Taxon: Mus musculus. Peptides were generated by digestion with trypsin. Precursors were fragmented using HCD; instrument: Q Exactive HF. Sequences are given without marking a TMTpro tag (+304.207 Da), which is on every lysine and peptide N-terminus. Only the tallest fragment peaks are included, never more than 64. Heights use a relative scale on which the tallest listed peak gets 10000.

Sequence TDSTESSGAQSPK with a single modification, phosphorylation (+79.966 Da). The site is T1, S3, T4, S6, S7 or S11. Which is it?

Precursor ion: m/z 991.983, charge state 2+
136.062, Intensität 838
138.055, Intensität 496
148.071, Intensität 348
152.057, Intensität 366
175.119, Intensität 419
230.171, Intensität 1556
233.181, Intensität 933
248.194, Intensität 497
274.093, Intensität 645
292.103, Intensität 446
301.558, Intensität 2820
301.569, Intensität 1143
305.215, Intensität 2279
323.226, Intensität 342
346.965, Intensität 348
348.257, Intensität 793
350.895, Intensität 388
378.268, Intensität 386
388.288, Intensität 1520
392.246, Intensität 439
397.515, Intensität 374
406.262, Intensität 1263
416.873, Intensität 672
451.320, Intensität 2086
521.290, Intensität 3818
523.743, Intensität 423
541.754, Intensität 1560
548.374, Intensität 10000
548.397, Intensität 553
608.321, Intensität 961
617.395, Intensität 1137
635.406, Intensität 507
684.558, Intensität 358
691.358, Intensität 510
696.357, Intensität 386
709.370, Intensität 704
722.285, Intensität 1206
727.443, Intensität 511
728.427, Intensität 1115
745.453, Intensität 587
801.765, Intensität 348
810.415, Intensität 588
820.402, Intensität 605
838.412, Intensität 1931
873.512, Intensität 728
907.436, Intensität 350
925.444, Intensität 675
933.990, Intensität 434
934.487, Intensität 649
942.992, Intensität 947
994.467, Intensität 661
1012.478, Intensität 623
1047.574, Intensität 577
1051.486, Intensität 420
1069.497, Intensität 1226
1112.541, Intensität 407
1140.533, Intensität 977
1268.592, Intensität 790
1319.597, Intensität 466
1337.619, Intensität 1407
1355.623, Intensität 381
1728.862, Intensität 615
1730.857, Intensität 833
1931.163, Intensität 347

Ion evidence (b8 at 1069.497, b9 at 1140.533 and b10 at 1268.592) fits S11, not S7. There is a fit between b8 at 1069.497, b9 at 1140.533 and b10 at 1268.592 and S11, and none between b8 at 1069.497, b9 at 1140.533 and b10 at 1268.592 and S6. When tested against b5 at 838.412, b8 at 1069.497 and b9 at 1140.533, the placement at S11 holds and the placement at T4 does not. Assigned site S11: TDSTESSGAQS(ph)PK.

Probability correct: 99%
Labelled peaks:
451.320	y1
548.374	y2
406.262	b1
521.290	b2
608.321	b3
709.370	b4
838.412	b5
925.444	b6
1012.478	b7
1069.497	b8
1140.533	b9
1268.592	b10
617.395	y3-H3PO4
745.453	y4-H3PO4
873.512	y6-H3PO4
1047.574	y8-H3PO4
691.358	b4-H2O
820.402	b5-H2O
907.436	b6-H2O
994.467	b7-H2O
1051.486	b8-H2O
1337.619	b11-H3PO4
378.268	a1
810.415	a5
1112.541	a9
942.992	prec-H3PO4++
305.215	tag ion